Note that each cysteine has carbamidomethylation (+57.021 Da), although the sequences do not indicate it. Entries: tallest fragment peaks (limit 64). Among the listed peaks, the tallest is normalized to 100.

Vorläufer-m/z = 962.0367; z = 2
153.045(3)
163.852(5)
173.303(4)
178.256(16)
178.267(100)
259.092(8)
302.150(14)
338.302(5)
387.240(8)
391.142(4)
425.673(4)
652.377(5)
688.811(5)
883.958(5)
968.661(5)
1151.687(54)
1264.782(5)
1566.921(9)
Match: EEVPGFIPGLAILQIGNR
Assignment confidence: 60%
Not ruled out: other, 40%
Measured neutral mass: 1922.059 Da
Identified fragments: y(11) = 1151.69, y(12) = 1264.78, b(2) = 259.09, internal-PGF = 302.15

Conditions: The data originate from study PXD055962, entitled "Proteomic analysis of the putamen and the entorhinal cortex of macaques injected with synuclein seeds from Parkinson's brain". Recorded for this sample: organism: Papio (baboon). The digest was prepared with trypsin. Recorded with HCD fragmentation (instrument: Orbitrap Fusion Lumos).